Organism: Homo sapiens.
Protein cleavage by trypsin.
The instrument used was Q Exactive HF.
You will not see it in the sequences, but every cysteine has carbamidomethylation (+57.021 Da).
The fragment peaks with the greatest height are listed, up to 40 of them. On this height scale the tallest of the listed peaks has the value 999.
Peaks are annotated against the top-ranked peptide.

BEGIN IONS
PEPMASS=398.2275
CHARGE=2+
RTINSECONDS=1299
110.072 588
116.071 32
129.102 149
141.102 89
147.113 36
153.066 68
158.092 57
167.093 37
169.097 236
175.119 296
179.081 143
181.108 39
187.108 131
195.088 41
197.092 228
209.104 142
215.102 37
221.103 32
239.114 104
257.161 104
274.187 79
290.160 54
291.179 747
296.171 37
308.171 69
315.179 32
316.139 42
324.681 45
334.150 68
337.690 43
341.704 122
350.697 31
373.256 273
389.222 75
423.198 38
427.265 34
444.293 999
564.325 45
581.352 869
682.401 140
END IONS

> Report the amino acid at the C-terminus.
Arginine (R).

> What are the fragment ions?
110.072 (imm. H), 158.092 (y_1-NH3), 175.119 (y_1), 181.108 (internal HA-CO), 187.108 (a_2), 197.092 (b_2-H2O), 209.104 (internal HA), 215.102 (b_2), 221.103 (internal TH-H2O), 239.114 (internal TH), 257.161 (y_2-NH3), 274.187 (y_2), 291.179 (y_5++), 308.171 (internal HAV), 334.150 (b_3-H2O), 341.704 (y_6++), 373.256 (y_3), 389.222 (parent-H2O++), 423.198 (b_4), 427.265 (y_4-NH3), 444.293 (y_4), 564.325 (y_5-NH3), 581.352 (y_5), 682.401 (y_6)

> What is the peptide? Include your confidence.
[+42.0106]-ATHAVVR (fairly confident, 90%)

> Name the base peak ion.
The peak at m/z 444.293 is the ion y_4, which here means the last 4 residues (AVVR), charge 1+.